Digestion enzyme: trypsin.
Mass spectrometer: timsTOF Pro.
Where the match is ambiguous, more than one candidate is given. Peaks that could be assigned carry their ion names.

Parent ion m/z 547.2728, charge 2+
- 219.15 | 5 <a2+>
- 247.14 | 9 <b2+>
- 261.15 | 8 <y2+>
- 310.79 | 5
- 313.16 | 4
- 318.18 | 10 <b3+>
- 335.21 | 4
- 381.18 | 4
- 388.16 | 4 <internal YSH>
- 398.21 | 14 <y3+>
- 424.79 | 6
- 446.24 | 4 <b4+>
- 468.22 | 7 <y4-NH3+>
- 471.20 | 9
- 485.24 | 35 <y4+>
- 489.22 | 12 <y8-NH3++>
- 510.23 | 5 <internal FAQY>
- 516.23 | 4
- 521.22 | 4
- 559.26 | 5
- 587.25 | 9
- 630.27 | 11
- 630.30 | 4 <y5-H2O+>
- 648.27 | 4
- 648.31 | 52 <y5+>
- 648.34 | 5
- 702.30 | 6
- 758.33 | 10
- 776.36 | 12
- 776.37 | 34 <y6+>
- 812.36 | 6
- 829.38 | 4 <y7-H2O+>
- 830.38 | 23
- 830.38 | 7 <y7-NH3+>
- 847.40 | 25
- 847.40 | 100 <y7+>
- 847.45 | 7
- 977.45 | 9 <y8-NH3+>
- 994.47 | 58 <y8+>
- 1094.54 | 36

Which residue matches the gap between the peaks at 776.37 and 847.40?
The observed gap, 71.03, agrees with the residue mass of alanine (A), 71.04.

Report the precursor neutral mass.
1092.531 Da = 2 × (m/z − 1.00728).

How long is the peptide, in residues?
Number of residues: 9.

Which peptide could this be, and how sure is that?
1. VFAQYSHNK	very strong

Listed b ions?
b2, b3 and b4.

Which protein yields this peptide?
TonB-dependent outer membrane receptor (CCNA_01155, A0A0H3C8S1), residues 452 to 460.

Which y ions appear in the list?
y2, y3, y4, y5, y6, y7 and y8.

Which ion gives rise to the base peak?
For m/z 847.40, the assignment is y7+: the last 7 residues (AQYSHNK), charge 1+.